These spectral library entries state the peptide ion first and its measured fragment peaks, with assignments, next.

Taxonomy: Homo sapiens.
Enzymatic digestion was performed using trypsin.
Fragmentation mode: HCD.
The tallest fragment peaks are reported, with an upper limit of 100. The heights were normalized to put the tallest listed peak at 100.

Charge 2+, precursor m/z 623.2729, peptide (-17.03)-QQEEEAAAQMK
101.006[2]
101.071[3] imm Q
102.055[7] imm E
104.053[2] imm M
115.050[1]
115.087[2] int. AA-CO
120.081[1]
129.066[8]
129.102[4] y1-H2O
130.050[1]
130.086[3] y1-NH3
136.076[2]
137.103[1]
137.116[4]
143.081[6] int. AA
145.061[1]
147.113[8] y1
148.060[2]
155.127[5]
172.072[1]
173.055[2]
173.092[2] int. EA-CO
175.119[1]
185.128[1]
190.053[2]
195.076[3]
200.103[1] int. AQ
200.139[1]
201.087[3] int. EA
212.103[8] a2
213.087[2]
223.071[2] b2-NH3
223.094[1]
231.097[2] int. EE-CO
234.169[7]
240.098[29] b2
241.082[9] int. EE-H2O
242.149[2]
244.093[4]
252.179[100]
256.165[3]
259.092[15] int. EE
270.144[1]
271.139[2] int. AAQ
272.124[2] int. EAA
278.153[10] y2
279.134[1]
315.129[2]
324.119[1]
325.151[2]
328.186[1]
330.129[3] int. EEA
341.146[2] a3
342.178[1] int. AAAQ
349.195[1]
352.114[8] b3-NH3
367.206[7]
369.140[14] b3
370.124[5] int. EEE-H2O
371.191[3]
388.135[3] int. EEE
388.201[2] y3-H2O
389.184[3] y3-NH3
396.187[1]
406.212[6] y3
423.150[1]
441.162[3]
463.146[3]
464.208[2]
468.216[7]
470.189[1] a4
473.700[1]
477.249[18] y4
480.290[4]
481.155[2] b4-NH3
494.724[1] y9-H2O²⁺
498.182[8] b4
543.775[3]
548.286[18] y5
565.344[2]
574.180[2]
579.359[15]
605.338[8]
609.214[2] b5-H2O
619.323[25] y6
627.225[5] b5
698.263[3] b6
730.355[3] y7-H2O
748.365[17] y7
769.298[2] b7
805.383[1]
835.391[2]
859.394[2] y8-H2O
877.408[9] y8
889.468[2]
897.476[4]
906.429[1]
970.431[1]
988.438[2] y9-H2O
1006.450[4] y9
Confidence: 99%

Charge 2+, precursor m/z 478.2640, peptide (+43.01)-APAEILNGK
102.055[1] imm E
115.050[3] b1
129.102[3] y1-H2O
141.102[19] int. PA-CO
147.113[2] y1
167.081[3]
169.097[20] int. PA
173.056[1]
195.076[3]
201.087[1] int. AE
204.134[5] y2
212.103[4] b2
240.134[2]
266.113[3]
283.140[2] b3
298.139[8] int. PAE
301.150[2] y3-NH3
309.127[2]
314.170[1] int. AEI
318.177[8] y3
369.177[2]
395.156[2]
411.224[3] int. PAEI
412.237[3] y8-H2O²⁺
412.729[3] y8-NH3²⁺
414.234[1] y4-NH3
421.242[100] y8²⁺
431.261[9] y4
456.761[11]
524.308[1] int. PAEIL
529.371[1]
537.385[2]
544.345[11] y5
614.318[1]
617.387[2]
630.360[4]
638.377[5]
654.418[36]
655.378[1] y6-H2O
661.430[2]
662.432[34]
673.387[18] y6
714.344[3]
726.410[1] y7-H2O
727.396[2] y7-NH3
735.356[1]
740.466[18]
744.415[22]
748.480[13]
751.468[1]
752.475[17]
789.410[3]
841.478[6] y8
849.463[2]
854.401[1]
854.490[1]
862.513[1]
864.421[1]
867.373[2]
875.386[3]
900.482[1]
955.520[3] precursor
963.535[3]
986.563[1]
992.480[3]
Confidence: 99%

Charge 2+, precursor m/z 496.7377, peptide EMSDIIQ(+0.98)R
110.071[2]
111.044[2]
116.071[1]
120.081[2]
121.966[1]
122.060[1]
122.081[9]
129.055[1]
129.102[13]
131.082[1]
136.076[11]
139.050[2]
140.071[1]
147.113[3]
157.061[7]
158.092[1] y1-NH3
167.081[63]
167.095[3]
175.071[3] int. SD-CO
175.119[44] y1
185.092[38]
194.839[1]
195.077[2]
199.182[2]
201.124[6]
203.067[13] int. SD
208.063[6]
212.140[2]
213.087[1]
213.992[6]
215.085[17]
215.139[6] int. IQ(+0.98)-CO
218.435[1]
229.121[2]
230.149[3]
231.021[1]
232.003[3]
232.061[2]
233.095[34] a2
241.039[1]
241.081[2]
241.998[1]
243.080[25] b2-H2O
243.134[3] int. IQ(+0.98)
245.132[1]
255.019[9]
261.091[3] b2
265.119[2]
265.667[1] y4²⁺
269.124[2]
270.145[3]
275.209[1]
284.009[2]
286.150[7] y2-H2O
287.134[3] y2-NH3
288.154[1]
294.148[7]
302.117[2]
303.177[12]
304.161[34] y2
312.102[2]
316.151[9] int. SDI
330.110[6] b3-H2O
336.796[2]
355.143[3]
381.123[8]
388.186[2]
399.133[7]
399.235[3] y3-H2O
400.220[2] y3-NH3
410.982[2]
416.260[19]
417.245[74] y3
423.065[2]
427.129[15]
432.206[13]
439.841[2]
445.139[26] b4-H2O
454.975[12]
455.966[9]
465.955[7]
477.823[6]
486.245[2]
507.974[2]
512.214[2]
529.349[13]
530.233[6]
530.329[63] y4
540.312[3]
588.336[3]
644.375[7]
645.357[32] y5
692.970[2]
701.399[7]
714.376[6] y6-H2O
731.403[22]
732.390[100] y6
804.079[2]
863.423[6] y7
864.623[2]
Confidence: 99%